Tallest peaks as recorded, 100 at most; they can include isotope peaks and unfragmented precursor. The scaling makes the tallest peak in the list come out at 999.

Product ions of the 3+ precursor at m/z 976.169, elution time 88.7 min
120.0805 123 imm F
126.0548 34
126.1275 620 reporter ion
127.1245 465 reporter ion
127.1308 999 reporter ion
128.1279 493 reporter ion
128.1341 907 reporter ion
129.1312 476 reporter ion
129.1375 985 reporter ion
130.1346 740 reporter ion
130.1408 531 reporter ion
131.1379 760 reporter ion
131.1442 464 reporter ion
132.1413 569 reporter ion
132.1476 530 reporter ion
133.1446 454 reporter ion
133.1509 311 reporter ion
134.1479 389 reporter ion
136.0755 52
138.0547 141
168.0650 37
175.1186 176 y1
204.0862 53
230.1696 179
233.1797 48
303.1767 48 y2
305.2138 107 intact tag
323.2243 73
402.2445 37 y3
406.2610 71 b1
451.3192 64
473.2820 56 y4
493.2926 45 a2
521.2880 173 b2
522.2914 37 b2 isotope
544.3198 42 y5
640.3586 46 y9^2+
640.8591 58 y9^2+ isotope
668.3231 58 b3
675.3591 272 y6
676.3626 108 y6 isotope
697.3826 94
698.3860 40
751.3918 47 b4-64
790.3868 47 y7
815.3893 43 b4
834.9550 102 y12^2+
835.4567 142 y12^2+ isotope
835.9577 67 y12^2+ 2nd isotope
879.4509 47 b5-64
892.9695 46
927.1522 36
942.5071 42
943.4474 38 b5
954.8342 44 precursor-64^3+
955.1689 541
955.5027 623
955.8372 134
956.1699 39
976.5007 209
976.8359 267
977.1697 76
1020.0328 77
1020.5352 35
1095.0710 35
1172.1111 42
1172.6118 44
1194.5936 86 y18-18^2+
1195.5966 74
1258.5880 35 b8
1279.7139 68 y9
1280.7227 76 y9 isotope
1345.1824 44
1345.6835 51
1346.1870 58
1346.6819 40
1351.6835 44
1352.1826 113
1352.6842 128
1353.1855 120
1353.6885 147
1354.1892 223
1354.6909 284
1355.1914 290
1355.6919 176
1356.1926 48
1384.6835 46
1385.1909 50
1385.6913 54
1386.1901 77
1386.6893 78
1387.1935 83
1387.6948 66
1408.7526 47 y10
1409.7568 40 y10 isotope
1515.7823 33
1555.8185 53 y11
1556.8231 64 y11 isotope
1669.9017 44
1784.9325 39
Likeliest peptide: [TMTpro]-TDM[Oxidation]FQTVDLFEGK[TMTpro]DMAAVQR, 0.99
Modified residues: a TMTpro tag on the N-terminus, oxidation on M3 and a TMTpro tag on K13
Formula: C115[13C]14H206N28[15N]4O40S2
Theoretical neutral mass: 2925.4862 Da
Matched intensity: 69%
Bonds covered: 16 of 19
From protein: Transgelin (TAGLN, Q01995)
Taxon: Homo sapiens
Neutral mass: 2925.485 Da

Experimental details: Taxon: Homo sapiens. The protease used was trypsin. Run on Orbitrap Exploris 480, fragmented with HCD.